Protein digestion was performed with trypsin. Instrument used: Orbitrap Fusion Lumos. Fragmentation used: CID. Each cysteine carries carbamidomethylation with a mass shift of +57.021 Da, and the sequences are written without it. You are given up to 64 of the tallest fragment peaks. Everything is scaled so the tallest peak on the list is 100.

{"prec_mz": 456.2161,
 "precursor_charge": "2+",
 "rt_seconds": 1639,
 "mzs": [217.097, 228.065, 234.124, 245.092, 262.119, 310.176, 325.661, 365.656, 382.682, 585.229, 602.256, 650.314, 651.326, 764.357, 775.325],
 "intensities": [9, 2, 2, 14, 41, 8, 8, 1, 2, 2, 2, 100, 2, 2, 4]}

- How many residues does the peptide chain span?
  The peptide has 7 residues.

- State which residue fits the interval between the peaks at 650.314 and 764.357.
  The peaks are 114.043 apart, matching asparagine (N) with residue mass 114.043.

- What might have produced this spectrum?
  FNPNEYK (prob. 90%)

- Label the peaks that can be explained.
  y5+ (650.314) | b2+ (262.119) | b2-NH3+ (245.092) | y5++ (325.661) | y2+ (310.176) | b5+ (602.256) | b5-NH3+ (585.229) | y6+ (764.357) | a2+ (234.124) | y6++ (382.682)

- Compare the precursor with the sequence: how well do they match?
  Using the theoretical m/z of 456.2165, one obtains an error of -0.9 ppm.

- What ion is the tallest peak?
  m/z: 650.314 | Ion: y5+ | Description: the last 5 residues (PNEYK), charge 1+